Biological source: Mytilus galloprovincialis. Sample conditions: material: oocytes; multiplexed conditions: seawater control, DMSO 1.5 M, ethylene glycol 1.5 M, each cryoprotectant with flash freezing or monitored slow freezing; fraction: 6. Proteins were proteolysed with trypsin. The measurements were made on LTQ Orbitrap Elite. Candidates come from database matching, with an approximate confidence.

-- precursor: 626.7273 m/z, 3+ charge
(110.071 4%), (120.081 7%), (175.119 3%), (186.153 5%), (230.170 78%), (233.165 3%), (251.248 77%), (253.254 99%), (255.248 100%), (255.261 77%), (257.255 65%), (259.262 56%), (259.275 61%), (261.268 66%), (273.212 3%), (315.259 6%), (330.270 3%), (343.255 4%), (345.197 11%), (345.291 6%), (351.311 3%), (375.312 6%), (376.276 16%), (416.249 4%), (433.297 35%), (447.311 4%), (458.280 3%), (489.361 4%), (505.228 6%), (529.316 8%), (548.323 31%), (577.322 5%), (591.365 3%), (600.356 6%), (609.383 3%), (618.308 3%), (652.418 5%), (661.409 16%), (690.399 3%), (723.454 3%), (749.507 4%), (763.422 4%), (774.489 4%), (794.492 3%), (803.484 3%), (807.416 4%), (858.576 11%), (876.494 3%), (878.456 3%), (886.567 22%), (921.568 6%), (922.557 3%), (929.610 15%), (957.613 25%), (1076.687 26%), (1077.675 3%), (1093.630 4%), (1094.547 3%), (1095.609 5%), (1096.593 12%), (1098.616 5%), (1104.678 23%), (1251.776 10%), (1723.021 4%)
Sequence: [+229.1629]-IK[+229.1629]GEAFILN[+0.9840]GK[+229.1629]
Est. probability: 0.99
Formula: C79[13C]12H151N16[15N]3O22
Calculated monoisotopic mass: 1877.1595 Da
Matched intensity: 28%
Cleavages seen: 8 of 10
Protein match: UspA domain-containing protein (MGAL_10B067044, A0A8B6GA85)
Protein positions: 97-107
Taxon: Mytilus galloprovincialis
Identified fragments:
120.08 imm F
230.17 intact tag
315.26 a1
343.26 b1
376.28 y1
433.30 y2
548.32 y3
609.38 b7^2
661.41 y4
774.49 y5
858.58 a4
886.57 b4
921.57 y6
957.61 b5
1076.69 a6
1104.68 b6